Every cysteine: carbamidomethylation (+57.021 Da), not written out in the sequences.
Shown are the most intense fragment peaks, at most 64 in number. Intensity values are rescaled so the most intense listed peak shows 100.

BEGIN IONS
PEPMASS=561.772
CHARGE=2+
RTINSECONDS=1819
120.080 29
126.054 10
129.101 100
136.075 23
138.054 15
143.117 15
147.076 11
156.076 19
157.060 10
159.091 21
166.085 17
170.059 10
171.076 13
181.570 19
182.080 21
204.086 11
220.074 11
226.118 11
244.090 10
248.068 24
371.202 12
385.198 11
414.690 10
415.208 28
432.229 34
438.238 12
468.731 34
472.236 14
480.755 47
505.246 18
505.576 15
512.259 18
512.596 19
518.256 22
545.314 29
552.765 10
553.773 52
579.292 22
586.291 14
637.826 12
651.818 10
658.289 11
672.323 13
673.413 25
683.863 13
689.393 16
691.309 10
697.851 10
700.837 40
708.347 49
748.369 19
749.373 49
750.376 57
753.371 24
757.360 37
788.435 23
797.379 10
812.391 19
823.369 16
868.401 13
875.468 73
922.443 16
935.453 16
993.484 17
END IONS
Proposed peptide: SCSDKIARW (confidence 99%)
Mods: only the fixed ones
Chemical formula: C47H75N15O15S
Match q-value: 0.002
Neutral mass: 1121.529 Da
Peptide ends: one end was not made by the enzyme
Order not shown by the fragments: A7-W9
Peaks accounted for:
432.229	y3+
545.314	y4+
673.413	y5+
788.435	y6+
875.468	y7+
438.238	y7++
518.256	y8++
248.068	b2+
691.309	b6+
415.208	y3-NH3+
220.074	a2+
552.765	precursor-H2O++
159.091	imm W

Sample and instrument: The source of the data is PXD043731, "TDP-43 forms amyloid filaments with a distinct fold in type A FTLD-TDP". Sample source (organism): Homo sapiens. Digestion was done with chymotrypsin. Mass spectrometer Orbitrap Eclipse, fragmentation HCD.